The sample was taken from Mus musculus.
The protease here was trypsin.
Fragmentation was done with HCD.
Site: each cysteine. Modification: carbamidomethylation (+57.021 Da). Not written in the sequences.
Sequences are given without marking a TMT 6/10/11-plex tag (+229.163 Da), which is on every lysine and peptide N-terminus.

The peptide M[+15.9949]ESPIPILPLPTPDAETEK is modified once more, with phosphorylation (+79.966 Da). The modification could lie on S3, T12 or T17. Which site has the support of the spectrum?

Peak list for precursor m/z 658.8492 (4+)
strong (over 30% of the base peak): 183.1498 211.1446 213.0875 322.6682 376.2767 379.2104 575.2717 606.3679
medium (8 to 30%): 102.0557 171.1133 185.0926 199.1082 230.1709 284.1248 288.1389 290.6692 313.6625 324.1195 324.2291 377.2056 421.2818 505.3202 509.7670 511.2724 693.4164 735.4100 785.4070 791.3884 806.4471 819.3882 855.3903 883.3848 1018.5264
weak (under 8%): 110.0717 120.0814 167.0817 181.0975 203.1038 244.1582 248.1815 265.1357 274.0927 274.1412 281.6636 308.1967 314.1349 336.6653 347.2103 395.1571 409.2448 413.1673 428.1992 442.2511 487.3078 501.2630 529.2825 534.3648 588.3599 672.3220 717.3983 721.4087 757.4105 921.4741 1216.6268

It is on S3, making the peptide M[+15.9949]ES[+79.9663]PIPILPLPTPDAETEK. Localization to S3 is in line with b(5) at 883.3848 and y(9) at 1216.6268; localization to T12 is not. S3 fits y(3) at 606.3679, b(5) at 883.3848 and y(7) at 1018.5264; the alternative, T17, fails to.

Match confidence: almost certain
Ion assignments: 102.0557 = E immonium, 230.1709 = whole tag, 244.1582 = y(2)-H2O^2, 284.1248 = int(PDA), 308.1967 = int(PIP), 314.1349 = int(TPD), 324.2291 = int(IPI), 376.2767 = y(1), 377.2056 = b(1), 409.2448 = int(PLPT), 413.1673 = int(PDAE), 421.2818 = int(PIPI), 442.2511 = b(2)-CH4SO, 487.3078 = y(2)-H2O, 505.3202 = y(2), 509.7670 = y(7)^2, 534.3648 = int(PIPIL), 575.2717 = b(3)-H3PO4, 588.3599 = y(3)-H2O, 606.3679 = y(3), 672.3220 = b(4)-H3PO4, 717.3983 = y(4)-H2O, 735.4100 = y(4), 785.4070 = b(5)-H3PO4, 806.4471 = y(5), 819.3882 = b(5)-CH4SO, 855.3903 = a(5), 883.3848 = b(5), 921.4741 = y(6), 1018.5264 = y(7), 1216.6268 = y(9)